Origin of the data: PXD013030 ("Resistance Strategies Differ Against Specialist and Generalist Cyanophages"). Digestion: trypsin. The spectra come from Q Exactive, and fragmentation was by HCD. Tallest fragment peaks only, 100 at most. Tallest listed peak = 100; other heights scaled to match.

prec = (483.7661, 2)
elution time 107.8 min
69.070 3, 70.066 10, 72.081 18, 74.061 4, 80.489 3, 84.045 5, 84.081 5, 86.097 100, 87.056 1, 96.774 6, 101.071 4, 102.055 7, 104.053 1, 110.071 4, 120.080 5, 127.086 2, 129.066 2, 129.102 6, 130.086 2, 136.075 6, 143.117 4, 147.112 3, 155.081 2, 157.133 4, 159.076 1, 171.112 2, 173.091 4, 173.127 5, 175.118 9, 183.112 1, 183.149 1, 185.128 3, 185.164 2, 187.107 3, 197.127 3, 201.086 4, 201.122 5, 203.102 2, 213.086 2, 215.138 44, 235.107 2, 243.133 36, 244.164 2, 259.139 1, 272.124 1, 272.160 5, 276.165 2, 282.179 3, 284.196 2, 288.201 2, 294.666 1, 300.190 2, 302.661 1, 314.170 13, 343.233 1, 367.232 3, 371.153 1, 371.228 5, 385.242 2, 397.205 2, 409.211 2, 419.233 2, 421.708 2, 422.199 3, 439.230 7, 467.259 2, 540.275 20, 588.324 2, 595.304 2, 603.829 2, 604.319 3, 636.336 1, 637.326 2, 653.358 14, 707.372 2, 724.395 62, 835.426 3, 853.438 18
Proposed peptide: IEALTYTR
Match probability: 0.99
Runners-up: none
Chemical formula: C43H71N11O14 | Calculated mass: 965.5182 Da | Intensity explained: 70% | Bond coverage: 7 of 7 | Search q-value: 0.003 | Measured neutral mass: 965.518 Da | Residues whose order the peaks leave open: none
Fragment annotation: 175.118 y1, 276.165 y2, 439.230 y3, 540.275 y4, 653.358 y5, 724.395 y6, 853.438 y7, 243.133 b2, 314.170 b3, 259.139 y2-NH3, 422.199 y3-NH3, 636.336 y5-NH3, 707.372 y6-NH3, 835.426 y7-H2O, 215.138 a2, 157.133 int(AL-CO), 173.091 int(EA-CO), 185.128 int(AL), 201.086 int(EA), 74.061 immonium T, 84.045 immonium E-H2O, 86.097 immonium L/I, 102.055 immonium E, 136.075 immonium Y